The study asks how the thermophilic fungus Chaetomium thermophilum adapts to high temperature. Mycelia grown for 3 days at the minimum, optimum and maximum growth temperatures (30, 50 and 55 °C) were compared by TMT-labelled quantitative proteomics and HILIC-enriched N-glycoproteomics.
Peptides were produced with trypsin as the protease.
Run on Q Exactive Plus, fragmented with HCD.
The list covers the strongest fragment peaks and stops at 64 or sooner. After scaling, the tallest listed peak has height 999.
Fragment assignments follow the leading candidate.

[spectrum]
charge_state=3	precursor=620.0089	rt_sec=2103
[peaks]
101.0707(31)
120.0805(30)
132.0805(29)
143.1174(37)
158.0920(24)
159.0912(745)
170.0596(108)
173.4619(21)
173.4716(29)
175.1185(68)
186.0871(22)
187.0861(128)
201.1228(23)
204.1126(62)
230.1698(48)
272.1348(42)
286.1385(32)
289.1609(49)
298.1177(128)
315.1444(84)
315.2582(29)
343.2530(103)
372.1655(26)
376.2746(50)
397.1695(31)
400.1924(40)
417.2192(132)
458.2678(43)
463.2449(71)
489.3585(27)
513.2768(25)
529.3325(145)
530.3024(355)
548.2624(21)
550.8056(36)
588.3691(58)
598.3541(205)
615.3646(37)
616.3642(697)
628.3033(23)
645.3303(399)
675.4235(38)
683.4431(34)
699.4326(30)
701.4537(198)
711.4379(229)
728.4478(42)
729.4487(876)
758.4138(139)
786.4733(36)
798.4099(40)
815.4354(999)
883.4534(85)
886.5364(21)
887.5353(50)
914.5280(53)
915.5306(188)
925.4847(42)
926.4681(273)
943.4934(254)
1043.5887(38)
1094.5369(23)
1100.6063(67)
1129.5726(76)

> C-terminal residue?
R (arginine).

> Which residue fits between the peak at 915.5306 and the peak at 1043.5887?
The gap comes to 128.0581. The residue that fits is glutamine (Q), residue mass 128.0586.

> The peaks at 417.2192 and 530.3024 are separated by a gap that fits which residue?
Taking the difference yields 113.0832, in agreement with leucine or isoleucine (L/I), residue mass 113.0841.

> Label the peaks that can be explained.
[(101.0707, "Imm-Q"), (158.0920, "y1-NH3"), (159.0912, "Imm-W"), (175.1185, "y1"), (186.0871, "internal QG"), (201.1228, "internal SI"), (230.1698, "whole tag"), (272.1348, "y2-NH3"), (286.1385, "internal GLD"), (289.1609, "y2"), (315.1444, "internal WQ"), (315.2582, "a1"), (343.2530, "b1"), (372.1655, "internal WQG"), (400.1924, "y3-NH3"), (417.2192, "y3"), (463.2449, "y8-H2O^2"), (513.2768, "y4-NH3"), (529.3325, "b2"), (530.3024, "y4"), (588.3691, "a3"), (598.3541, "b3-H2O"), (616.3642, "b3"), (628.3033, "y5-NH3"), (645.3303, "y5"), (701.4537, "a4"), (711.4379, "b4-H2O"), (729.4487, "b4"), (758.4138, "y6"), (798.4099, "y7-NH3"), (815.4354, "y7"), (887.5353, "a5"), (915.5306, "b5"), (925.4847, "y8-H2O"), (926.4681, "y8-NH3"), (943.4934, "y8"), (1043.5887, "b6"), (1100.6063, "b7"), (1129.5726, "y9")]

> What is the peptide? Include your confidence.
[+229.1629]-LWSIWQGLDIQNR
Match probability: 0.99

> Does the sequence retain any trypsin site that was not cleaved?
There are none.

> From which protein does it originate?
Tyrosinase copper-binding domain-containing protein (CTHT_0047000, G0S9S6, Chaetomium thermophilum), residues 328 to 340.

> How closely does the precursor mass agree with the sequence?
Calculated m/z: 620.0106; error: -2.8 ppm.

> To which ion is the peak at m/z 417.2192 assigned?
It is y3 at m/z 417.2192: the last 3 residues (QNR), charge 1+.